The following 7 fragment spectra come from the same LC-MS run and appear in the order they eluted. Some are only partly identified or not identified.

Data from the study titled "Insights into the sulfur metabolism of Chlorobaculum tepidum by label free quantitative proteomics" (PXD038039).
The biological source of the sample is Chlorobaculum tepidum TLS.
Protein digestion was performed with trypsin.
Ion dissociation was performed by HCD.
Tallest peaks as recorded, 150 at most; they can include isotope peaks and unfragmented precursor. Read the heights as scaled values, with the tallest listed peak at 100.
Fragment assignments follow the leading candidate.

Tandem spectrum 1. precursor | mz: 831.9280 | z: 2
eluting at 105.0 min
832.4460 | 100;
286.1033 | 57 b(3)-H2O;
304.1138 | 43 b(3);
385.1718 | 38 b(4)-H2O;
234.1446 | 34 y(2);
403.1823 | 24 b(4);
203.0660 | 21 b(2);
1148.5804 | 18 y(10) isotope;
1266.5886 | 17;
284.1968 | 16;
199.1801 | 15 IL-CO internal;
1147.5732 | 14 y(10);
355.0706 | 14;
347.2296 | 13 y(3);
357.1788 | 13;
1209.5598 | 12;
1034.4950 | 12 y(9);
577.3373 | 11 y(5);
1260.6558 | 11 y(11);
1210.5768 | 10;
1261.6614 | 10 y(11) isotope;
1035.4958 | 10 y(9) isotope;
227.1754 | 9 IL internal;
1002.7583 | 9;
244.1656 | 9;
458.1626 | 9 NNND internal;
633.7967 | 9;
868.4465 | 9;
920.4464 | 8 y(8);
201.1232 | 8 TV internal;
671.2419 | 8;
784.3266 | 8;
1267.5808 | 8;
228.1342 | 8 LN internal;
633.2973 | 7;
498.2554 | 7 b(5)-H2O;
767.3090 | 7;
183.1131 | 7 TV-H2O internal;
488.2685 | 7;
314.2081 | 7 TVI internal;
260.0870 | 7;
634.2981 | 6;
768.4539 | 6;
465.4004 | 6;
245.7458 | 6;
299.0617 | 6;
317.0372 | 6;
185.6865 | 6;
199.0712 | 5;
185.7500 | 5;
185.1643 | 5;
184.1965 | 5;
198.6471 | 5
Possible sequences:
1. SDTVILNNNDMVISK (90%)

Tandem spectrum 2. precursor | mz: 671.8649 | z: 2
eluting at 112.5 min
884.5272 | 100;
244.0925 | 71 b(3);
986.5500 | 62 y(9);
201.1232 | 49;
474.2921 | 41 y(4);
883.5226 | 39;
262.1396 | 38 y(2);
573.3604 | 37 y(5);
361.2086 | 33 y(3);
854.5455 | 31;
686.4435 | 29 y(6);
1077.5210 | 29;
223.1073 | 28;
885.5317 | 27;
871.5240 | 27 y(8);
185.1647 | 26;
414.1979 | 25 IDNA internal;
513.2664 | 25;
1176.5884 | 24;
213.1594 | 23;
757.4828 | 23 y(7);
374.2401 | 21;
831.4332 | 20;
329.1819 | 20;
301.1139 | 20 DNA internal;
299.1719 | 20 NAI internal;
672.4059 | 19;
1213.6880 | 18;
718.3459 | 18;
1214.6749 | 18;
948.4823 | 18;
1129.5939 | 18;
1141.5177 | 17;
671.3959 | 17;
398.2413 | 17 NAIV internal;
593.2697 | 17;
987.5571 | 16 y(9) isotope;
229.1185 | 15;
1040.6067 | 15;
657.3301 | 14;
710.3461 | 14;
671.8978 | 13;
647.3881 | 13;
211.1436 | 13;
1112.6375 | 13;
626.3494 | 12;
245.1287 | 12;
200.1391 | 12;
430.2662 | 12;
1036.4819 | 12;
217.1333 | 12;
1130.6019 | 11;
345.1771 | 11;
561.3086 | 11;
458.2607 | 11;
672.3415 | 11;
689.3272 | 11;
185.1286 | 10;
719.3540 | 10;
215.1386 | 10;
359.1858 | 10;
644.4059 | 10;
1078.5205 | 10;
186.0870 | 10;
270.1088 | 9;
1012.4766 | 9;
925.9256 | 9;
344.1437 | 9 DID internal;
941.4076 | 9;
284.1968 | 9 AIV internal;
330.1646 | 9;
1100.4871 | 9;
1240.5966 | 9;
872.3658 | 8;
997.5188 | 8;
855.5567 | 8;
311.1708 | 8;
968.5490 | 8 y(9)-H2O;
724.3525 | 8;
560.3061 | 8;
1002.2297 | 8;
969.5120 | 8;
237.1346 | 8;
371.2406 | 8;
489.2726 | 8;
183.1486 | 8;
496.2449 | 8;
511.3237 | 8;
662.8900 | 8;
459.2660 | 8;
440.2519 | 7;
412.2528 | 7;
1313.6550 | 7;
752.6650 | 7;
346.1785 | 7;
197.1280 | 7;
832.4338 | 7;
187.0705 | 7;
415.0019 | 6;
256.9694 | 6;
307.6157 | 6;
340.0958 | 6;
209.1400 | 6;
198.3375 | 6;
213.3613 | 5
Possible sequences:
1. GADIDNAIVIVDK (99%)

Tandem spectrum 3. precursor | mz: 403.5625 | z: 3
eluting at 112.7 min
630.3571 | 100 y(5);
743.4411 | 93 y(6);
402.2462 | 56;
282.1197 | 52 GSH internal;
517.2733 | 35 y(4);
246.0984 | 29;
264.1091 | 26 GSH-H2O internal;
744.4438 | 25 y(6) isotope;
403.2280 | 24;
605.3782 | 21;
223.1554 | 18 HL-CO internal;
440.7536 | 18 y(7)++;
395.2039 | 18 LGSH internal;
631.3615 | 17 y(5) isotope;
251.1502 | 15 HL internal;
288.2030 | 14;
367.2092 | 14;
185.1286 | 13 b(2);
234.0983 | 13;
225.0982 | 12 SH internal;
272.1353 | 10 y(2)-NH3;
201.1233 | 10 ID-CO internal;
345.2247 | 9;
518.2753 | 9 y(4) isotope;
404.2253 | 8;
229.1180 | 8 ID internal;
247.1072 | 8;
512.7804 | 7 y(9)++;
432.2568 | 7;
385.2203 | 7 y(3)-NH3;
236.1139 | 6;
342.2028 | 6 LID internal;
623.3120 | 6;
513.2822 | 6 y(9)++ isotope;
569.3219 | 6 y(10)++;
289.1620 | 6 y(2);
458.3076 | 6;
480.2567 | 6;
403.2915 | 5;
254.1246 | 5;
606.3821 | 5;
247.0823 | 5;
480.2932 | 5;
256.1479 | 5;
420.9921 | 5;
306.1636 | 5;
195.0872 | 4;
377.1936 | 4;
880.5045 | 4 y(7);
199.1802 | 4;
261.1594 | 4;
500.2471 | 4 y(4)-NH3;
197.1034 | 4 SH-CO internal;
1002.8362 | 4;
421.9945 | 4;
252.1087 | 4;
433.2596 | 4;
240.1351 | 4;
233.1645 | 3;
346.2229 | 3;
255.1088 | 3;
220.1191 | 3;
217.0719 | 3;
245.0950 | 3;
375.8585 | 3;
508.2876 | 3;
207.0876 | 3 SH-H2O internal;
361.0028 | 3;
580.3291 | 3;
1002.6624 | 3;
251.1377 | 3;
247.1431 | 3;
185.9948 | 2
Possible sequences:
1. ALGSHLIDLNR (99%)

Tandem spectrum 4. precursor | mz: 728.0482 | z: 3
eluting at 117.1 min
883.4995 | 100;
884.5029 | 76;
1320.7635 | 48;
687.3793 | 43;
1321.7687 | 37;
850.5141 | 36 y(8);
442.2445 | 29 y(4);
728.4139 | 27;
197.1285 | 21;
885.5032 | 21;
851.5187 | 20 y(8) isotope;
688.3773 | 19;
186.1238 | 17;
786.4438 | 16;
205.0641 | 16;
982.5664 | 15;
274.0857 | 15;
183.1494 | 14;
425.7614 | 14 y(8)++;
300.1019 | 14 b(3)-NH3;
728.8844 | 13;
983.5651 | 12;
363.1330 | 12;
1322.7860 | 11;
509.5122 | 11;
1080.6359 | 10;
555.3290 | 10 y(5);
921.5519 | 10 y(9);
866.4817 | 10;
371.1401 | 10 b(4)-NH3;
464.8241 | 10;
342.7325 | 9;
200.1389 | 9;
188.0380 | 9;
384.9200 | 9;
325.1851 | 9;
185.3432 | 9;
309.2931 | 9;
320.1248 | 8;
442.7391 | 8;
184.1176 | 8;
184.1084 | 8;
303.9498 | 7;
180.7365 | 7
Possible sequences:
1. QMGAEISLSDAGTAPVVIHGTK (60%)
Probably mixed in: GM(+15.99)SAVNTGKPIQVPVGGEVLGR/3 at m/z 728.06, with b(2) = 205.0641, b(4) = 363.1330, y(7) = 687.3793, y(8) = 786.4438, y(9) = 883.4995, y(10) = 982.5664, y(13) = 1320.7635

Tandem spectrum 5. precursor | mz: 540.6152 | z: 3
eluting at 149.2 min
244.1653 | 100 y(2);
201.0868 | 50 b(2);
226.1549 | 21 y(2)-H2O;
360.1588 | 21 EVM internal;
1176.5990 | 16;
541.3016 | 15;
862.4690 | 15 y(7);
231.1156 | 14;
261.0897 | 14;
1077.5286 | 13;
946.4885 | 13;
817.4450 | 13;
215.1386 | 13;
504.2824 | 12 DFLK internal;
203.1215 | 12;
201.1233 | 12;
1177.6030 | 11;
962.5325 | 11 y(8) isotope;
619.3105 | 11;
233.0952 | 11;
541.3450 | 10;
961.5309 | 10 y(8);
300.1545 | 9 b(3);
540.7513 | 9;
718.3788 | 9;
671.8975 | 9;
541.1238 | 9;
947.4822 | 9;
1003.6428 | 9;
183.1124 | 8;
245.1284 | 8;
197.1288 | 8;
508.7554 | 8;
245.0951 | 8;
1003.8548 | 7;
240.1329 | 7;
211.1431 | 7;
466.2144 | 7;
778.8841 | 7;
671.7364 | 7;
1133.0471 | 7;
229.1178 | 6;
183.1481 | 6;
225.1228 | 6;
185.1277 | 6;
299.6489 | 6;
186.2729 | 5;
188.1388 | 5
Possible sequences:
1. AEVMEVVDFLKDPK (90%)

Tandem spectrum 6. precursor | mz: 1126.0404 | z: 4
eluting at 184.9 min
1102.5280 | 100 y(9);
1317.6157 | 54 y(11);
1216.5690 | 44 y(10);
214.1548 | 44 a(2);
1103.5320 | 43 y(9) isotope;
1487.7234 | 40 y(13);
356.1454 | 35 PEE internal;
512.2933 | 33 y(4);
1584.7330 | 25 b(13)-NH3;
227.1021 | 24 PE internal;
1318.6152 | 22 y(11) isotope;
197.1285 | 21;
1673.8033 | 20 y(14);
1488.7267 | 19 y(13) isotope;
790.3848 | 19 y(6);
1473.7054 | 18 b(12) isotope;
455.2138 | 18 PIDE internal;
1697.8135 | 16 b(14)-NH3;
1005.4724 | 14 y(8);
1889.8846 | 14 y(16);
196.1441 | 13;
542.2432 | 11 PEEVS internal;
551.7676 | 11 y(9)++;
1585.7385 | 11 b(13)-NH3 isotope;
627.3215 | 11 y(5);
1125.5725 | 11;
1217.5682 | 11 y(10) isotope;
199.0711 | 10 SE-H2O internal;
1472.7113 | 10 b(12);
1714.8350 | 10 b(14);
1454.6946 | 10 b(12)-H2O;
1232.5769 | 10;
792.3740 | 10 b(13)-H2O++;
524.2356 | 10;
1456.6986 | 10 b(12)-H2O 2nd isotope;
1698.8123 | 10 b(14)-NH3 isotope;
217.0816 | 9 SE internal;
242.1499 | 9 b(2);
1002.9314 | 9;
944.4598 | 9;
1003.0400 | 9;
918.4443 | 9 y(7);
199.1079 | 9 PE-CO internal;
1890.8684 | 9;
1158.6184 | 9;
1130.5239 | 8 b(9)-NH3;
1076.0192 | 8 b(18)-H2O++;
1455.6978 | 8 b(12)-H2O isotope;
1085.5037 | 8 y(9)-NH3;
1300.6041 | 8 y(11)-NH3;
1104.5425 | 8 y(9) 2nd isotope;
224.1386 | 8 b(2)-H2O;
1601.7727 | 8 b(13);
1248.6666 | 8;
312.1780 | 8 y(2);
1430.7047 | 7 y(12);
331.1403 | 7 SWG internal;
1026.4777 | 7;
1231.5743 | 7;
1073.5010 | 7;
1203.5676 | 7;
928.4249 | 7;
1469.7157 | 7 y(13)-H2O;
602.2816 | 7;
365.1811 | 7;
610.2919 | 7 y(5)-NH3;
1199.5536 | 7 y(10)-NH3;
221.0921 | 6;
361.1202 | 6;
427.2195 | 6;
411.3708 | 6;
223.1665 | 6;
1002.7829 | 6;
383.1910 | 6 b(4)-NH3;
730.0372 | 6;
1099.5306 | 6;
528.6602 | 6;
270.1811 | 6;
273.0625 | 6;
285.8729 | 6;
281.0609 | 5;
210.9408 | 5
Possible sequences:
1. QIASEWFERPIDELPEEVSWGLSEWGITNPSQYDSLHR (90%)

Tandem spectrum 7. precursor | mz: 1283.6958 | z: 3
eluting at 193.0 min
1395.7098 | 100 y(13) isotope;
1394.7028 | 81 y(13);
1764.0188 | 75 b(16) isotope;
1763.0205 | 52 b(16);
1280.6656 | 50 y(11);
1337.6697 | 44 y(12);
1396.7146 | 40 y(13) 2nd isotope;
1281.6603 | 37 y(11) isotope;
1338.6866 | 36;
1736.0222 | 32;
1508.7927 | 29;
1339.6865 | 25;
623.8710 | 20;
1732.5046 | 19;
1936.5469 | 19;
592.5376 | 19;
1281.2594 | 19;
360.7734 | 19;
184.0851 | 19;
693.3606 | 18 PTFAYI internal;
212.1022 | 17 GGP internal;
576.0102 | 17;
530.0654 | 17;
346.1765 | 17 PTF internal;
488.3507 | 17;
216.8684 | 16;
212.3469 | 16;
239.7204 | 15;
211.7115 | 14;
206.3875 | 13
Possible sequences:
1. FSPNVILRPIVQDAVLPTFAYIGGPGEISYLAQFR (60%)